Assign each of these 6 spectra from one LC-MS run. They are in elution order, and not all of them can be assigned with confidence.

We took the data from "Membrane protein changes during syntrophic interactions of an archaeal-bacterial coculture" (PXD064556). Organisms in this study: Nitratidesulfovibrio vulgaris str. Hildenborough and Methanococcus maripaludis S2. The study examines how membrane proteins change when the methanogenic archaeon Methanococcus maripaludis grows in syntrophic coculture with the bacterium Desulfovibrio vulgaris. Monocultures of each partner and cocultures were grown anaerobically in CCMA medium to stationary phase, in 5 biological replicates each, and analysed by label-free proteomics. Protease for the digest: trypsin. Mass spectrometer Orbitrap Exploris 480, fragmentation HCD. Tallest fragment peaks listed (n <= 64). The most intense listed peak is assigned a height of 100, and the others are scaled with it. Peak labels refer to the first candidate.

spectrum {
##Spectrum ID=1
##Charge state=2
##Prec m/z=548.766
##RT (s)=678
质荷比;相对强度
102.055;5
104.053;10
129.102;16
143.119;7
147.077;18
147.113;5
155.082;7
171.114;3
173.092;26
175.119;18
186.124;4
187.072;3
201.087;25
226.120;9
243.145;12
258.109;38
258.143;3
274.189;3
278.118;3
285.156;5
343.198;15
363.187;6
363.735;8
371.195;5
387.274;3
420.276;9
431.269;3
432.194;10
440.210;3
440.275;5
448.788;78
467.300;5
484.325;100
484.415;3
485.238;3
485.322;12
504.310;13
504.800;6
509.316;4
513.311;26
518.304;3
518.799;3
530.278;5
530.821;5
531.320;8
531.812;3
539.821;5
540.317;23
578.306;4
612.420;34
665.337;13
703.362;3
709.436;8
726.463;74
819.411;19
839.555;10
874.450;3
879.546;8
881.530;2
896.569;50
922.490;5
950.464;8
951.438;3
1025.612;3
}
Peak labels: 147.077 is y2, 278.118 is y3, 432.194 is y5, 578.306 is b6, 665.337 is b7, 819.411 is b9, 950.464 is b10, 129.102 is a2, 104.053 is imm. M
Assignment: GVVQHGSPGMGA - 0.45 or anything else - 0.55

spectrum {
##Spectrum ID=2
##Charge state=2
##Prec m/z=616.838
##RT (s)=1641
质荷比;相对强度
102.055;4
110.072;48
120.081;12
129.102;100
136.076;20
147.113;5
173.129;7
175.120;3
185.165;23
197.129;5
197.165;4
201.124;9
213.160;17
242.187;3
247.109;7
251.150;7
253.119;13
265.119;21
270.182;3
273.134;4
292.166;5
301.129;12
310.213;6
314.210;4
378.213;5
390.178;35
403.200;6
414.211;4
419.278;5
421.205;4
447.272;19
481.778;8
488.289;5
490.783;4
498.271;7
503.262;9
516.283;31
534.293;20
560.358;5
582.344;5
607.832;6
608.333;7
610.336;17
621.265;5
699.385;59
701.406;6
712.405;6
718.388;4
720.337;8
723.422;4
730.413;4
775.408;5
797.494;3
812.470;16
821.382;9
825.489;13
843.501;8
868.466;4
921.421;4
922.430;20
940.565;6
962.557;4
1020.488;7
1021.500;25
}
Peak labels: 253.119 is y2, 390.178 is y3, 503.262 is y4, 699.385 is y6, 812.470 is y7, 940.565 is y8, 421.205 is b3, 534.293 is b4, 730.413 is b6, 843.501 is b7, 490.783 is b8(2+), 403.200 is b3-H2O, 516.283 is b4-H2O, 712.405 is b6-H2O, 825.489 is b7-H2O, 962.557 is b8-H2O, 481.778 is b8-H2O(2+), 102.055 is a1, 265.119 is a2, 607.832 is p-H2O(2+), 185.165 is internal VI-CO, 197.129 is internal PV, 213.160 is internal VI, 242.187 is internal KL, 251.150 is internal IH, 273.134 is internal HY-CO, 292.166 is internal YK, 301.129 is internal HY, 310.213 is internal LPV, 447.272 is internal PVIH, 610.336 is internal PVIHY, 110.072 is imm. H, 136.076 is imm. Y, 608.333 is p-H2O(2+)+i
Assignment: EYKLPVIHYA - 0.99
Matched intensity: 61%

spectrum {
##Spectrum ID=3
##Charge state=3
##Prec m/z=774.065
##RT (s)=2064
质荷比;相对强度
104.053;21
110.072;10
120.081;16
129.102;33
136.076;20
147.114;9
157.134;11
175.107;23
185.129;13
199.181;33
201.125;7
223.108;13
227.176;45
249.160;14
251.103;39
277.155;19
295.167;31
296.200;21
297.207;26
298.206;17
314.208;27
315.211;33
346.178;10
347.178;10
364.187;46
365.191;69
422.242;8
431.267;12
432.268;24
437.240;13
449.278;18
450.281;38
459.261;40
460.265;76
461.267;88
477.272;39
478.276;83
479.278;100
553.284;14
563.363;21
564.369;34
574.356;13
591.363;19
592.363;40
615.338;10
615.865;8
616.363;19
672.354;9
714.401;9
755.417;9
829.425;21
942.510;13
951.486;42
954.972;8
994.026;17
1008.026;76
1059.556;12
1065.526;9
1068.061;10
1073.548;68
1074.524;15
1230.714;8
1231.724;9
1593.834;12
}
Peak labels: 175.107 is y2, 615.338 is b6, 714.401 is b7, 829.425 is b8, 942.510 is b9, 1593.834 is b16, 951.486 is b19(2+), 1008.026 is b20(2+), 1073.548 is b21(2+), 120.081 is b3-H2O(2+), 104.053 is imm. M, 110.072 is imm. H
Assignment: KAGQMVVDITGGEGIHPPNLMVG - 0.90
Matched intensity: 19%

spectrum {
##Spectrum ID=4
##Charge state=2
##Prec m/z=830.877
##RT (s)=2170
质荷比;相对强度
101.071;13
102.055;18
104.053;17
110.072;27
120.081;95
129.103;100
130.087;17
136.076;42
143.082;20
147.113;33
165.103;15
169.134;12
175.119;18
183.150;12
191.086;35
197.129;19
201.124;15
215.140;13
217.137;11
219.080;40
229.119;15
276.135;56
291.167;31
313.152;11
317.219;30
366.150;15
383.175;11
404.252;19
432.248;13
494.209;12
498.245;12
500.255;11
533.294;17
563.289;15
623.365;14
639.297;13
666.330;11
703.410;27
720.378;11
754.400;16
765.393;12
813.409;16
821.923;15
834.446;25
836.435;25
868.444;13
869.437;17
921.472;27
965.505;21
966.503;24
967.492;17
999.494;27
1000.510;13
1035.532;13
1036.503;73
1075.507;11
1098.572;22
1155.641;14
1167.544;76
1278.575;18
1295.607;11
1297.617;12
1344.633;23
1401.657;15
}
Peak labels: 147.113 is y1, 291.167 is y3, 404.252 is y4, 533.294 is y5, 834.446 is y8, 921.472 is y9, 1036.503 is y10, 1167.544 is y11, 1295.607 is y12, 219.080 is b2, 366.150 is b3, 494.209 is b4, 129.103 is y1-H2O, 130.087 is y1-NH3, 1278.575 is y12-NH3, 639.297 is y12-H2O(2+), 191.086 is a2, 201.124 is internal IS, 276.135 is internal FQ, 101.071 is imm. Q, 102.055 is imm. E, 104.053 is imm. M, 120.081 is imm. F
Assignment: SMFQMN(deam)SMGLEISGK - 0.99
Matched intensity: 53%

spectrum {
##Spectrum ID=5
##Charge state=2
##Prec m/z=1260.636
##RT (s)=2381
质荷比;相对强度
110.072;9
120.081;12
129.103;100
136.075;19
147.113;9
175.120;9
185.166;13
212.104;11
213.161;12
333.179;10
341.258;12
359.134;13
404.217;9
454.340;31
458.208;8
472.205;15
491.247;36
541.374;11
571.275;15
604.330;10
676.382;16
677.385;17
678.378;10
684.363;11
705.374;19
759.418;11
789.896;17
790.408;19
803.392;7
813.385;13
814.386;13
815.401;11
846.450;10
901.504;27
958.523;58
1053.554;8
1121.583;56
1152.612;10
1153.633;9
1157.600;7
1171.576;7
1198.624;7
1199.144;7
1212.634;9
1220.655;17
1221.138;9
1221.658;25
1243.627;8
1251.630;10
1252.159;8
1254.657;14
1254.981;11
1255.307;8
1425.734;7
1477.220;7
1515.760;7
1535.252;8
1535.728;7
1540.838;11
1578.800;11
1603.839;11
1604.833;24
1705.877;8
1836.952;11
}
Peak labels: 175.120 is y1, 759.418 is y6, 846.450 is y7, 1604.833 is y14, 1705.877 is y15, 472.205 is b5, 571.275 is b6, 684.363 is b7, 815.401 is b8, 1251.630 is p-H2O(2+), 120.081 is imm. F
Assignment: GAEVDVIMTPN(deam)SVNFVSPLM(ox)VQR - 0.45 or GAEVDVIMTPNSVN(deam)FVSPLM(ox)VQR - 0.35 or anything else - 0.20

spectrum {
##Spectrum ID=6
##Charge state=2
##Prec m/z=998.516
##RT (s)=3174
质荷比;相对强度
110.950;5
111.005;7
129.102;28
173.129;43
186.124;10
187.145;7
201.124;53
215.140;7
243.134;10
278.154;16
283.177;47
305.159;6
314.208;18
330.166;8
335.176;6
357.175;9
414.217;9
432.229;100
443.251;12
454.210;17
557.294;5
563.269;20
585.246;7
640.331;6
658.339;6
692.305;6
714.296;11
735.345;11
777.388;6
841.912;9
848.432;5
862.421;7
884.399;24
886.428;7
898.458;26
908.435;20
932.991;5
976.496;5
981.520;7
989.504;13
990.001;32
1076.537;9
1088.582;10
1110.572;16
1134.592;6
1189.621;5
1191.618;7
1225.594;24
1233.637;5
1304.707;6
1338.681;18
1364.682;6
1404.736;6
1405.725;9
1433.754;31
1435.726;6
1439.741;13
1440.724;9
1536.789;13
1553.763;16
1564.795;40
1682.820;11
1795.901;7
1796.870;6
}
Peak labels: 278.154 is y2, 335.176 is y3, 432.229 is y4, 563.269 is y5, 692.305 is y6, 862.421 is y8, 1088.582 is y10, 1225.594 is y11, 1338.681 is y12, 1439.741 is y13, 1553.763 is y14, 777.388 is y14(2+), 1682.820 is y15, 841.912 is y15(2+), 1795.901 is y16, 898.458 is y16(2+), 201.124 is b2, 314.208 is b3, 443.251 is b4, 557.294 is b5, 658.339 is b6, 908.435 is b8, 1191.618 is b11, 1304.707 is b12, 1433.754 is b13, 1564.795 is b14, 414.217 is y4-H2O, 640.331 is b6-H2O, 173.129 is a2, 1536.789 is a14, 989.504 is p-H2O(2+), 990.001 is p-NH3(2+), 186.124 is internal GK, 187.145 is internal TL-CO, 215.140 is internal TL, 243.134 is internal LE, 283.177 is internal PGK, 357.175 is internal LEN
Assignment: TVLENTLDLLGIEMPGKM + a sodium ion in place of a proton (+21.982 Da) (site open) - 0.90